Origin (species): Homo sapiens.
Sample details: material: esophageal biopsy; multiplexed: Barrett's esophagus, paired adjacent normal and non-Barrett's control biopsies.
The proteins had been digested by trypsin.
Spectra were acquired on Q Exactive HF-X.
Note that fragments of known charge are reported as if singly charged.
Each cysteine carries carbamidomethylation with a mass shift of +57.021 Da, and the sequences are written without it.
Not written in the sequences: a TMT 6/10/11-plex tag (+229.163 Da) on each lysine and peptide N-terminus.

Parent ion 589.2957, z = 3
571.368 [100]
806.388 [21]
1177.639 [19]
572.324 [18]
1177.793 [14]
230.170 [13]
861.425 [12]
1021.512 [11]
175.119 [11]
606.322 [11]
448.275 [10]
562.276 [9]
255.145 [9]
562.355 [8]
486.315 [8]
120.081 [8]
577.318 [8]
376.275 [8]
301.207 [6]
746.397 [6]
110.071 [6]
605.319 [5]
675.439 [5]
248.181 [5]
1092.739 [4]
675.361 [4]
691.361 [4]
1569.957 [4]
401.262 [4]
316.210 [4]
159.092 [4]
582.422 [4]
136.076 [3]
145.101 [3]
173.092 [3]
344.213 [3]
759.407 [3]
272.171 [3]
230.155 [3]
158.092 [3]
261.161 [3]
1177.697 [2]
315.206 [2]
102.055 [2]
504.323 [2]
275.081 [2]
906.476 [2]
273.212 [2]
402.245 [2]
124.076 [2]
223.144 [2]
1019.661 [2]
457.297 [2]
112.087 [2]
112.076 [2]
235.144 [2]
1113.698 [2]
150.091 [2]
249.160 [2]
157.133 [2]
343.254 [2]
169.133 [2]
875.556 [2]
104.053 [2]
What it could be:
- AFENDVDALCNLR | very strong
Modifications: only the fixed ones | Chemical formula: C72[13C]4H121N20[15N]O25S | Backbone bonds with an ion: 11 of 12 | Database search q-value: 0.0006 | Source protein: Propionyl-CoA carboxylase beta chain, mitochondrial (PCCB, P05166) | Organism: Homo sapiens | Measured neutral mass: 1764.865 Da | Order not shown by the fragments: N11-L12
Peak assignments: 102.055 [imm(E)] | 112.087 [imm(R-NH3)] | 120.081 [imm(F)] | 158.092 [y1-NH3] | 175.119 [y1] | 230.170 [tag ion] | 273.212 [a1] | 301.207 [b1] | 402.245 [y3] | 448.275 [b2] | 562.276 [y4] | 577.318 [b3] | 675.361 [y5] | 691.361 [b4] | 746.397 [y6] | 806.388 [b5] | 861.425 [y7]